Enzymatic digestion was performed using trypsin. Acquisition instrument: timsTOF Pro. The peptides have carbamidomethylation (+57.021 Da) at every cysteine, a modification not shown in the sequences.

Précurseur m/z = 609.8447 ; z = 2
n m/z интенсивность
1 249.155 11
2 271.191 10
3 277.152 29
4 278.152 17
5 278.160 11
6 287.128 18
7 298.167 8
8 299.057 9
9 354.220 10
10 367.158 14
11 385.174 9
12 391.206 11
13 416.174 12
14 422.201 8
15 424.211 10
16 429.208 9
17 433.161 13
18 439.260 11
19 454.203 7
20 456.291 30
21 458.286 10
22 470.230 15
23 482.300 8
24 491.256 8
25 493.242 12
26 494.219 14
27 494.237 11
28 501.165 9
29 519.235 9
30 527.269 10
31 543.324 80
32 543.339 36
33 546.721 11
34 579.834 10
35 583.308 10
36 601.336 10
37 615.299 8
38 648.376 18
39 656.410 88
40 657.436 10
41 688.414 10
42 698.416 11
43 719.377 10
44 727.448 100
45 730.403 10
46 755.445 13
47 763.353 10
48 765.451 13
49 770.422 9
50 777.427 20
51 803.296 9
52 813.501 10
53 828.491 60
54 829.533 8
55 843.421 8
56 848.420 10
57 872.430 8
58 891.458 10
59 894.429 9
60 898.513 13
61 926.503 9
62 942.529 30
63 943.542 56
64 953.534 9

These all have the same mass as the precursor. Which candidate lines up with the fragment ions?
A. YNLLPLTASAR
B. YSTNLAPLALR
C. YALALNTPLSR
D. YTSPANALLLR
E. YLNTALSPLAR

Chosen: E (YLNTALSPLAR). Matching b and y ions: 2 for A, 0 for B, 0 for C, 0 for D and 7 for E.

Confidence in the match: 99%
Fragment assignments: 249.155: a2; 277.152: b2; 439.260: y4-NH3; 456.291: y4; 543.324: y5; 601.336: precursor-NH3^2; 656.410: y6; 727.448: y7; 828.491: y8; 843.421: b8-NH3; 942.529: y9